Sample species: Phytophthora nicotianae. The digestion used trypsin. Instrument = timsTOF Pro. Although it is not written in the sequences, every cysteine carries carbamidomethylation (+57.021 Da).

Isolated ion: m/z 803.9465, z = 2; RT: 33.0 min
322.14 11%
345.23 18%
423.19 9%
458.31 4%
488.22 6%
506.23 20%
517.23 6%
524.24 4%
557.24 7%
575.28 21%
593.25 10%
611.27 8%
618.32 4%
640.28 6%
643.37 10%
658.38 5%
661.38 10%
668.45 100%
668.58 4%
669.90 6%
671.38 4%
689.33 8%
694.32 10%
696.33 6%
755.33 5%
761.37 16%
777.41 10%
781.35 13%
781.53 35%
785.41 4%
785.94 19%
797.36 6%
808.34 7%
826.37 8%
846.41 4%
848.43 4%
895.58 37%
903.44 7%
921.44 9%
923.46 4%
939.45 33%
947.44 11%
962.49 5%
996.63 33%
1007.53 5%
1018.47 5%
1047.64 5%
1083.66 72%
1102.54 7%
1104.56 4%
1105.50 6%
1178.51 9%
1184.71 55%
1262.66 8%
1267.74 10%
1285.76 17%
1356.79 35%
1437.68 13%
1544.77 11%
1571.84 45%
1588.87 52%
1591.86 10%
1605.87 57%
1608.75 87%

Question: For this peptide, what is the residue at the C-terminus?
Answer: Arginine, symbol R.

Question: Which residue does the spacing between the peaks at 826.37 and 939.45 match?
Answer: The difference is 113.08, which corresponds to leucine or isoleucine (L/I), residue mass 113.08.

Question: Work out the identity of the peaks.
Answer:
345.23	y3 +GLR
458.31	y4 +I
668.45	y6 +PL
781.53	y7 +L
895.58	y8 +N
996.63	y9 +T
1083.66	y10 +S
1184.71	y11 +T
1285.76	y12 +T
643.37	y12^2+
1356.79	y13 +A
322.14	b3 +SYA
423.19	b4 +T
524.24	b5 +T
611.27	b6 +S
826.37	b8 +TN
939.45	b9 +L
1262.66	b12 +PLI
1267.74	y12-H2O
669.90	y13-H2O^2+
506.23	b5-H2O
694.32	b7-H2O
808.34	b8-H2O
921.44	b9-H2O

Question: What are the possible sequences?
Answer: SYATTSTNLPLIGLR, probability 99%

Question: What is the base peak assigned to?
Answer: That's y6 at m/z 668.45, in other words the last 6 residues (PLIGLR), charge 1+.